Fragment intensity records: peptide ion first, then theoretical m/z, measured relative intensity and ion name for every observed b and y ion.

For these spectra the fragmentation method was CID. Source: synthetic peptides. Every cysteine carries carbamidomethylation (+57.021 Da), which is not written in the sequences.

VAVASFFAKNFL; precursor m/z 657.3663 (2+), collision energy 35
	270.181=57 [b3]
	279.170=121 [y2]
	341.218=76 [b4]
	370.211=2 [y6^2]
	393.213=53 [y3]
	428.250=51 [b5]
	443.745=9 [y7^2]
	461.263=44 [b9^2]
	487.261=23 [y8^2]
	518.285=493 [b10^2]
	521.308=292 [y4]
	522.779=4 [y9^2]
	572.313=128 [y10^2]
	575.319=156 [b6]
	591.819=979 [b11^2]
	592.345=693 [y5]
	722.387=172 [b7]
	739.414=347 [y6]
	793.424=204 [b8]
	886.482=162 [y7]
	921.519=324 [b9]
	973.514=241 [y8]
	1035.562=1000 [b10]
	1044.551=121 [y9]
	1143.620=42 [y10]
	1182.631=230 [b11]

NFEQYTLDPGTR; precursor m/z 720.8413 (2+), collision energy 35
	262.119=80 [b2]
	276.167=4 [y2]
	333.188=12 [y3]
	380.203=2 [y7^2]
	391.161=131 [b3]
	430.241=1000 [y4]
	519.220=98 [b4]
	525.764=7 [y9^2]
	545.268=514 [y5]
	590.286=34 [y10^2]
	658.352=179 [y6]
	682.283=190 [b5]
	759.400=334 [y7]
	783.331=103 [b6]
	896.415=285 [b7]
	922.463=241 [y8]
	1011.442=487 [b8]
	1050.521=184 [y9]
	1108.495=2 [b9]
	1165.516=7 [b10]
	1179.564=117 [y10]
	1266.564=22 [b11]

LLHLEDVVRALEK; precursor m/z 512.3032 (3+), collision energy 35
	147.113=13 [y1]
	195.123=2 [y3^2]
	227.175=70 [b2]
	239.163=1 [b4^2]
	276.155=15 [y2]
	308.692=2 [y5^2]
	358.227=11 [y6^2]
	364.234=188 [b3]
	389.239=10 [y3]
	407.761=565 [y7^2]
	460.266=34 [b8^2]
	460.277=34 [y4]
	465.274=63 [y8^2]
	477.318=41 [b4]
	529.796=203 [y9^2]
	538.317=24 [b9^2]
	573.835=59 [b10^2]
	586.338=459 [y10^2]
	606.361=22 [b5]
	616.378=32 [y5]
	630.377=61 [b11^2]
	654.867=1000 [y11^2]
	694.898=328 [b12^2]
	711.409=128 [y12^2]
	715.446=13 [y6]
	721.388=141 [b6]
	814.515=31 [y7]
	820.456=12 [b7]
	919.525=7 [b8]
	929.541=12 [y8]
	1058.584=22 [y9]
	1075.626=1 [b9]
	1146.663=3 [b10]
	1171.668=5 [y10]
	1259.747=2 [b11]

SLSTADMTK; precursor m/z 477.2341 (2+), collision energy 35
	147.113=12 [y1]
	201.123=266 [b2]
	248.160=12 [y2]
	283.136=1 [y5^2]
	288.155=43 [b3]
	377.176=34 [y7^2]
	379.201=22 [y3]
	389.203=12 [b4]
	433.718=15 [y8^2]
	460.240=28 [b5]
	494.228=44 [y4]
	565.265=56 [y5]
	575.267=13 [b6]
	666.313=99 [y6]
	706.308=8 [b7]
	753.345=1000 [y7]
	807.355=25 [b8]
	866.429=3 [y8]

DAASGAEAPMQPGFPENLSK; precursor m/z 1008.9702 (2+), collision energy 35
	345.140=9 [b4]
	347.229=14 [y3]
	402.162=7 [b5]
	461.272=29 [y4]
	473.199=28 [b6]
	590.314=6 [y5]
	602.242=98 [b7]
	624.308=4 [y11^2]
	672.834=20 [y12^2]
	673.279=399 [b8]
	687.367=609 [y6]
	708.353=17 [y13^2]
	770.332=27 [b9]
	834.436=33 [y7]
	880.420=95 [y17^2]
	891.457=35 [y8]
	901.372=121 [b10]
	915.938=55 [y18^2]
	951.457=21 [y19^2]
	988.510=1000 [y9]
	1029.431=387 [b11]
	1116.568=102 [y10]
	1126.483=9 [b12]
	1183.505=22 [b13]
	1247.609=9 [y11]
	1330.573=380 [b14]
	1344.662=827 [y12]
	1415.699=229 [y13]
	1427.626=5 [b15]
	1544.741=85 [y14]
	1556.669=22 [b16]
	1615.778=8 [y15]
	1670.712=11 [b17]
	1672.800=4 [y16]
	1759.832=1 [y17]
	1783.796=36 [b18]
	1870.828=24 [b19]

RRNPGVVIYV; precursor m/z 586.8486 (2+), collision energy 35
	281.150=275 [y2]
	291.167=56 [b5^2]
	313.210=97 [b2]
	340.701=182 [b6^2]
	390.235=587 [b7^2]
	394.234=28 [y3]
	427.252=224 [b3]
	446.777=769 [b8^2]
	493.302=25 [y4]
	524.305=22 [b4]
	528.309=1000 [b9^2]
	581.327=7 [b5]
	592.370=2 [y5]
	649.392=5 [y6]
	680.395=40 [b6]
	746.445=192 [y7]
	779.464=97 [b7]
	860.488=14 [y8]
	892.548=100 [b8]
	1016.589=29 [y9]
	1055.611=10 [b9]